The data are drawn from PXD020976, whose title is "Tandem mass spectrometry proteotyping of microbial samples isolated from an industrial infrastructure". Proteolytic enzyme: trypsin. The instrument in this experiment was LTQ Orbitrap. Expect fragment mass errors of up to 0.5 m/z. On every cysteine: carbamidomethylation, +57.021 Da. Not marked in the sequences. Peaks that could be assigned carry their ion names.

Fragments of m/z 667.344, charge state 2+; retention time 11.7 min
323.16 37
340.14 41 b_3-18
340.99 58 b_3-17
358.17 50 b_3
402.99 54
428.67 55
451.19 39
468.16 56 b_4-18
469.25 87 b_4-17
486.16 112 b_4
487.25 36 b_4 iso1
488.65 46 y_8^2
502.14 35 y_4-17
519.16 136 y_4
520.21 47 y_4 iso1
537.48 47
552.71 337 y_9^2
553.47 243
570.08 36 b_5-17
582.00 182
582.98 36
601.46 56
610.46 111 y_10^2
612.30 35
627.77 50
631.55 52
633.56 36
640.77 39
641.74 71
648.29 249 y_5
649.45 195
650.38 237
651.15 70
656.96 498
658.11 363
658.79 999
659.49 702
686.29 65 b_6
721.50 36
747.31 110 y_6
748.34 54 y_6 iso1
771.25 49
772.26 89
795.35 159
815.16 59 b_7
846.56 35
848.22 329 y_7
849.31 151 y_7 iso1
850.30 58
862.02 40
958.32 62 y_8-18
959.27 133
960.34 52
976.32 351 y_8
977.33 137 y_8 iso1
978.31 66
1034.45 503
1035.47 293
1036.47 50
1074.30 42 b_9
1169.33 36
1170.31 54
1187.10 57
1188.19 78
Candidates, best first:
1) NDKQTVEQMLK	0.99
Modifications: none
Formula: C55H96N16O20S
Share of listed intensity explained: 32%
Bonds covered: 8 of 10
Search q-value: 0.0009
Source protein: Elongation factor Ts (tsf, B2UB07)
Observed mass: 1332.673 Da
Order not shown by the fragments: Q8-M9, L10-K11